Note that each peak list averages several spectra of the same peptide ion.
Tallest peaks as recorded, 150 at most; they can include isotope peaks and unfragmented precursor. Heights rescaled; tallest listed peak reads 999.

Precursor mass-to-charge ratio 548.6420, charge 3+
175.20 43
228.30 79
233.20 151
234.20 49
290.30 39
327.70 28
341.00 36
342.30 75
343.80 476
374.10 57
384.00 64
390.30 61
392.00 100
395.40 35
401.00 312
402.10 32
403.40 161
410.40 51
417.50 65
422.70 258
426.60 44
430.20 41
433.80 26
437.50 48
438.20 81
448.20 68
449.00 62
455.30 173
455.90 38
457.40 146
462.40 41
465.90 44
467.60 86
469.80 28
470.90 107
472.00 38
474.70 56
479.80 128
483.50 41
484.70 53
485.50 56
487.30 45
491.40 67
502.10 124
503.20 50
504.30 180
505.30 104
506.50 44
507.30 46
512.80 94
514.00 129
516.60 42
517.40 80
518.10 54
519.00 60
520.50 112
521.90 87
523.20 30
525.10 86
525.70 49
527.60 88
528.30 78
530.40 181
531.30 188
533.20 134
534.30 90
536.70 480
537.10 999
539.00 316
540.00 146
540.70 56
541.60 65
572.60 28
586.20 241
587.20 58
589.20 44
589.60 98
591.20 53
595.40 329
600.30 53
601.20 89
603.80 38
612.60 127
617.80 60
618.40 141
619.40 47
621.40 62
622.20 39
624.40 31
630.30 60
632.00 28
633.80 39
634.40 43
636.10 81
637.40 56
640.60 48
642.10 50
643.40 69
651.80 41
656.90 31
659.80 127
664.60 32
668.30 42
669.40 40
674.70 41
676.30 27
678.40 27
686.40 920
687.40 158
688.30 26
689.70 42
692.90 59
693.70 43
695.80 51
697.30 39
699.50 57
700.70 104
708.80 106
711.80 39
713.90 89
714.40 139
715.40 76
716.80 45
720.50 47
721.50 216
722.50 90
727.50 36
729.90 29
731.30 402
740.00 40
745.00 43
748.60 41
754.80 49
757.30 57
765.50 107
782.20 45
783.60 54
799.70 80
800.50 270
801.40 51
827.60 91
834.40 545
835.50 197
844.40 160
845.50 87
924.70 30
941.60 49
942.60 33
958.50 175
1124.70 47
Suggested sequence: INGGIYILNPSVLDR
ID confidence: 0.99
Modifications: none; Bonds covered: 10 of 14; Source protein: Mannose-1-phosphate guanyltransferase (mpg1, O74484); Protein positions: 172-186; Species: Schizosaccharomyces pombe
Peaks accounted for:
175.20 y1
290.30 y2
342.30 b4
343.80 y6²⁺
401.00 y7²⁺
403.40 y3
422.70 b8²⁺
438.20 b5-NH3
455.30 b5
457.40 y8²⁺
470.90 b9-H2O²⁺
479.80 b9²⁺
514.00 y9²⁺
595.40 y10²⁺
612.60 b12-H2O²⁺
618.40 b6
619.40 b6 13C
686.40 y6
687.40 y6 13C
708.80 y13²⁺
731.30 b7
800.50 y7
801.40 y7 13C
844.40 b8
845.50 b8 13C
958.50 b9

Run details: The biological material was derived from Schizosaccharomyces pombe. Fragmentation was done with CID. Expect fragment mass errors of up to 0.5 m/z.